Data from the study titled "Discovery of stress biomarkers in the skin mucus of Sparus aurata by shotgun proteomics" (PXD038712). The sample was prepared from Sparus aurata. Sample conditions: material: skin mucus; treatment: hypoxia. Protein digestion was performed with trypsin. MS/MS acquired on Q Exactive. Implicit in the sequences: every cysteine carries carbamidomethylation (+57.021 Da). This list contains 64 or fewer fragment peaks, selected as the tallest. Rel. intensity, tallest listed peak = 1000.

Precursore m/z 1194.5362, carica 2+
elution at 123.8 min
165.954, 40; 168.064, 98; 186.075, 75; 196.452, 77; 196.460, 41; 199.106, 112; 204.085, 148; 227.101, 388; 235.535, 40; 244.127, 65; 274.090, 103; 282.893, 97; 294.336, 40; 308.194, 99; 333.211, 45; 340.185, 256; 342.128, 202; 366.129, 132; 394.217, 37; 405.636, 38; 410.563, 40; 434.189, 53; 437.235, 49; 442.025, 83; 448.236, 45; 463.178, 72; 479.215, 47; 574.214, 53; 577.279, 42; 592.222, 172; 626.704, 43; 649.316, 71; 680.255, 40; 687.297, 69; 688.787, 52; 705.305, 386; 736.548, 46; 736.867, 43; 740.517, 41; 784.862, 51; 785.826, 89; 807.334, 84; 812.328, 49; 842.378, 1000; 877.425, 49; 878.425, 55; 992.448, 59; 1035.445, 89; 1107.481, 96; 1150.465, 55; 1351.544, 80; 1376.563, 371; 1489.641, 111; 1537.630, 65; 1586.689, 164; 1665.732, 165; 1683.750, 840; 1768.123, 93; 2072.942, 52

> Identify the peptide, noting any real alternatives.
1. SYDPELPPLPEDIDDDEDSVK: 99%

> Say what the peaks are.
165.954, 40 [unknown]; 168.064, 98 [unknown]; 186.075, 75 [unknown]; 196.452, 77 [unknown]; 196.460, 41 [unknown]; 199.106, 112 [internal-PE-CO]; 204.085, 148 [unknown]; 227.101, 388 [internal-PE]; 235.535, 40 [unknown]; 244.127, 65 [unknown]; 274.090, 103 [unknown]; 282.893, 97 [unknown]; 294.336, 40 [unknown]; 308.194, 99 [internal-LPP]; 333.211, 45 [y3]; 340.185, 256 [internal-PEL]; 342.128, 202 [internal-DPE]; 366.129, 132 [b3]; 394.217, 37 [unknown]; 405.636, 38 [unknown]; 410.563, 40 [unknown]; 434.189, 53 [unknown]; 437.235, 49 [internal-PELP]; 442.025, 83 [unknown]; 448.236, 45 [y4]; 463.178, 72 [b4]; 479.215, 47 [unknown]; 574.214, 53 [b5-H2O]; 577.279, 42 [y5]; 592.222, 172 [b5]; 626.704, 43 [unknown]; 649.316, 71 [internal-PPLPED]; 680.255, 40 [unknown]; 687.297, 69 [b6-H2O]; 688.787, 52 [y12++]; 705.305, 386 [b6]; 736.548, 46 [unknown]; 736.867, 43 [unknown]; 740.517, 41 [unknown]; 784.862, 51 [unknown]; 785.826, 89 [unknown]; 807.334, 84 [y7]; 812.328, 49 [unknown]; 842.378, 1000 [y15++]; 877.425, 49 [unknown]; 878.425, 55 [unknown]; 992.448, 59 [unknown]; 1035.445, 89 [y9]; 1107.481, 96 [unknown]; 1150.465, 55 [y10]; 1351.544, 80 [unknown]; 1376.563, 371 [y12]; 1489.641, 111 [y13]; 1537.630, 65 [unknown]; 1586.689, 164 [y14]; 1665.732, 165 [y15-H2O]; 1683.750, 840 [y15]; 1768.123, 93 [unknown]; 2072.942, 52 [unknown]